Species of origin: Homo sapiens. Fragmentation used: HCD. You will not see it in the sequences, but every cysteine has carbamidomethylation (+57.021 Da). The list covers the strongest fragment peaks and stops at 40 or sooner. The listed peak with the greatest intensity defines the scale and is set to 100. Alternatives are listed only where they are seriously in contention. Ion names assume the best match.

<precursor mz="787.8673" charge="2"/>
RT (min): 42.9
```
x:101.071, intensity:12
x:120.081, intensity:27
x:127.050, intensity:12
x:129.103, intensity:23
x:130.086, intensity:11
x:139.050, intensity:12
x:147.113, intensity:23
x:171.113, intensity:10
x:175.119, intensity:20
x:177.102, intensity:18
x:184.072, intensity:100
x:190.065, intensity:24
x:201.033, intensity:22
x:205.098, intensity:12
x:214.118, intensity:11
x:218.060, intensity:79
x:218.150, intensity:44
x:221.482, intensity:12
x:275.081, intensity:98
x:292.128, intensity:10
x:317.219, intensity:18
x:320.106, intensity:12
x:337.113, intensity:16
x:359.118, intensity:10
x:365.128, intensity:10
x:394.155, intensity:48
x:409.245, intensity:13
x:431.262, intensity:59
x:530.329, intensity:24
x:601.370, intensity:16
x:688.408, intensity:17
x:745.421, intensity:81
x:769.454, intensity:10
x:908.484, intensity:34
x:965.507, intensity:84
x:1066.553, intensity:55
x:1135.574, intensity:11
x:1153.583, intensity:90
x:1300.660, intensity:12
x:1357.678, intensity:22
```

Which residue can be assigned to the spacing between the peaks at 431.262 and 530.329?
With a residue mass of 99.068, valine (V) matches the gap of 99.067.

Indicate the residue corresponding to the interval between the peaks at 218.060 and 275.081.
A gap of 57.021 fits glycine (G), residue mass 57.021.

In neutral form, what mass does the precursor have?
With 1.00728 as the proton mass, (m/z − 1.00728) × 2 = 1573.720 Da.

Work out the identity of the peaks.
y(1) at 147.113, y(2) at 218.150, y(3) at 317.219, y(4) at 431.262, y(5) at 530.329, y(6) at 601.370, y(8) at 745.421, y(9) at 908.484, y(10) at 965.507, y(11) at 1066.553, y(12) at 1153.583, y(13) at 1300.660, y(14) at 1357.678, b(2) at 218.060, b(3) at 275.081, y(1)-H2O at 129.103, y(1)-NH3 at 130.086, y(12)-H2O at 1135.574, a(2) at 190.065, internal AV at 171.113, internal GF-CO at 177.102, internal GF at 205.098, internal VN at 214.118, internal GFS at 292.128, internal CGF at 365.128, imm F at 120.081

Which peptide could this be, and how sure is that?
{"GCGFSTGYGSAVNVAK": "almost certain"}

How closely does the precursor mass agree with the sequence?
The deviation from the calculated m/z of 787.8670 is +0.4 ppm.

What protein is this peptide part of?
Alcohol dehydrogenase 1A (ADH1A, P07327), residues 174 to 189 (shared; other genes: 1).